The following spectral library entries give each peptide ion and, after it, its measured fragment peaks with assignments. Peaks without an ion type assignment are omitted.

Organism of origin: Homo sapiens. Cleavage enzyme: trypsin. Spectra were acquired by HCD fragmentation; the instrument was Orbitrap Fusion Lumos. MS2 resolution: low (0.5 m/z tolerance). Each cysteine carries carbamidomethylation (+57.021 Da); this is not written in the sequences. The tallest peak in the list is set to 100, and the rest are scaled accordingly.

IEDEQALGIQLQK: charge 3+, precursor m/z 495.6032
147.1 46 y1
215.1 32 a2
275.2 54 y2
388.3 80 y3
487.1 30 b4
516.3 100 y4
517.4 20 y4 iso1
615.2 75 b5
629.4 48 y5
799.3 76 b7
800.5 29 b7 iso1
Match confidence: 99%

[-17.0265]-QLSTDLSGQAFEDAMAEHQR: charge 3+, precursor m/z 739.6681
197.1 36 a2
225.1 31 b2
303.2 32 y2
312.1 44 b3
440.2 50 y3
510.2 70 b5-18
528.2 59 b5
569.3 41 y4
617.3 36 y10^2
640.3 58 y5
652.8 55 y11^2
736.5 31 y13-18^2
745.5 100 y13^2
771.3 45 y6
788.7 72 y14^2
842.4 64 y7
845.6 84 y15^2
957.4 94 y8
958.4 46 y8 iso1
1086.4 79 y9
1087.5 55 y9 iso1
1233.5 80 y10
1304.5 74 y11
1305.5 50 y11 iso1
Match confidence: 99%

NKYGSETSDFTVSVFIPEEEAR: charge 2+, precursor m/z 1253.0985
175.0 4 y1
226.1 9 b2-17
243.0 12 b2
246.1 10 y2
388.1 5 b3-18
406.2 13 b3
504.1 8 y4
550.2 5 b5
679.2 5 b6
713.3 5 y6-17
730.3 100 y6
731.3 42 y6 iso1
826.4 4 y7-17
843.3 19 y7
844.4 6 y7 iso1
982.4 7 b9
983.4 6 b9 iso1
990.4 28 y8
991.4 18 y8 iso1
1089.6 17 y9
1090.6 6 y9 iso1
1129.4 5 b10
1176.6 34 y10
1177.6 31 y10 iso1
1244.2 8 p-18^2
1245.1 18 p-17^2
1275.6 15 y11
1276.6 14 y11 iso1
1329.5 6 b12
1330.6 5 b12 iso1
1376.7 17 y12
1523.7 16 y13
1638.7 8 y14
1639.7 9 y14 iso1
1725.8 7 y15
1775.8 6 b16
1826.8 8 y16
Match confidence: 99%

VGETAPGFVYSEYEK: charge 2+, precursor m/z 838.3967
157.1 9 b2
286.2 12 b3
359.1 15 a4
369.1 7 b4-18
387.1 6 b4
430.2 6 a5
439.2 6 y3
440.2 13 b5-18
458.2 10 b5
568.2 4 y4
610.0 21 y10^2
655.3 15 y5
656.3 6 y5 iso1
818.4 17 y6
819.3 10 y6 iso1
917.4 9 y7
1064.5 5 y8
1121.5 12 y9
1122.5 10 y9 iso1
1200.6 4 y10-18
1218.6 95 y10
1219.5 100 b12-18
1220.5 36 b12-18 iso1
1289.6 10 y11
1390.6 6 y12
1391.6 6 y12 iso1
Match confidence: 99%